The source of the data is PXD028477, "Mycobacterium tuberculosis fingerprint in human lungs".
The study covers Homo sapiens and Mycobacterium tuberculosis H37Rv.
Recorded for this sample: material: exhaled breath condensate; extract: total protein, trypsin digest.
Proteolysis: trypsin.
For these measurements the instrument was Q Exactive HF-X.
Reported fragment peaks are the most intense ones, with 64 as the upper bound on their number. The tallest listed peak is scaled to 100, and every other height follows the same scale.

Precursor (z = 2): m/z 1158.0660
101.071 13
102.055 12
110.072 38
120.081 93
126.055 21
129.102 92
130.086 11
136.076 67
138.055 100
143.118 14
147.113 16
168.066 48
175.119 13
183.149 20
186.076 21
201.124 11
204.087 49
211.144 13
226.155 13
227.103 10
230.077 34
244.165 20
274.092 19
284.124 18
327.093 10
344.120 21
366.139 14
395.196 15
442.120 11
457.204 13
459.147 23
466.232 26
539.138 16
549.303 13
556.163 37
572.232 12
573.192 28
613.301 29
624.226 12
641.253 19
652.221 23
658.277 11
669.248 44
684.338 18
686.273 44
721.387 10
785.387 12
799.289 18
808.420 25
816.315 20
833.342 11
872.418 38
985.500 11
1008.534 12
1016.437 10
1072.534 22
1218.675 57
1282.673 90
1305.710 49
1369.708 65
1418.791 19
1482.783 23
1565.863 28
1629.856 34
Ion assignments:
ion	m/z
y1	147.113
y3	395.196
y4	466.232
y5	613.301
y6	684.338
y7	785.387
y8	872.418
y9	985.500
y10	1072.534
y12	1282.673
y13	1369.708
y14	1482.783
y15	1629.856
b2	230.077
b3	344.120
b4	459.147
b5	573.192
b6	686.273
b7	833.342
y1-H2O	129.102
y1-NH3	130.086
y5-CH4SO	549.303
y7-CH4SO	721.387
y8-CH4SO	808.420
y10-CH4SO	1008.534
y12-CH4SO	1218.675
y13-CH4SO	1305.710
y14-CH4SO	1418.791
y15-CH4SO	1565.863
b3-NH3	327.093
b4-NH3	442.120
b5-NH3	556.163
b6-NH3	669.248
b7-NH3	816.315
b9-NH3	1016.437
a6	658.277
internal PL-CO	183.149
internal LS	201.124
internal PL	211.144
internal NDNI	457.204
Imm-F	120.081
Top hit: NDNDNIFLSPLSISTAFAM(+15.99)TK (confidence 99%)
Calculated mass: 2314.1151 Da; Share of listed intensity explained: 66%; Cleavages seen: 17 of 20; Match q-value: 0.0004; Protein: Antithrombin-III (SERPINC1, P01008); Observed mass: 2314.117 Da; Order not fixed by the main ion series: N1-D2, P10-L11, M19-T20